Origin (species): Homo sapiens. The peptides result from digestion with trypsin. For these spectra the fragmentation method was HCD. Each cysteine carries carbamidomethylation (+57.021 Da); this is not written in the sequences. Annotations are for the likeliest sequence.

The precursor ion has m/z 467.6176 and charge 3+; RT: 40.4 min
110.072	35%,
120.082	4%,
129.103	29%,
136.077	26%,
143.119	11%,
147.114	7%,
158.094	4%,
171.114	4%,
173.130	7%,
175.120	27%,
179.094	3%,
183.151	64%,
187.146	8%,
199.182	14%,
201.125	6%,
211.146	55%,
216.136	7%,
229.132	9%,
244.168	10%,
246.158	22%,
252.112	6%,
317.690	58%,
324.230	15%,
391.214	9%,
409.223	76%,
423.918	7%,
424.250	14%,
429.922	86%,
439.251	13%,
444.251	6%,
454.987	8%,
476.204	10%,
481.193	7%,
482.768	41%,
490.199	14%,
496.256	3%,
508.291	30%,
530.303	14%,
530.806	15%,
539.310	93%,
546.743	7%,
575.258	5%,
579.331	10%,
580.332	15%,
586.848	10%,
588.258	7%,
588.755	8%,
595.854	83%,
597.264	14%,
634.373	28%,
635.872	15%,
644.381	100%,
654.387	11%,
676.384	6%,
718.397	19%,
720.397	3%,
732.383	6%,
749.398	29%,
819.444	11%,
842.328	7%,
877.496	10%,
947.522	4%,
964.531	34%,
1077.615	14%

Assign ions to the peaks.
y(1) +K: 147.114
y(2) +P: 244.168
y(5) +SRF: 634.373
y(5)^2: 317.690
y(6) +D: 749.398
y(7) +K: 877.496
y(7)^2: 439.251
y(8) +S: 964.531
y(8)^2: 482.768
y(9) +L: 1077.615
y(9)^2: 539.310
y(10)^2 +L: 595.854
y(11)^2 +P: 644.381
y(11)^3: 429.922
b(2) +LP: 211.146
b(3) +L: 324.230
y(1)-H2O: 129.103
y(10)-H2O^2: 586.848
y(11)-NH3^2: 635.872
a(2): 183.151
int LS-CO: 173.130
int LS: 201.125
int SK: 216.136
int SRF: 391.214
int LSKD: 444.251
int PLLSKD: 654.387
immonium F: 120.082

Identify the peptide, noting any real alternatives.
LPLLSKDSRFPK
Match confidence: 0.99
Alternative assignments: n/a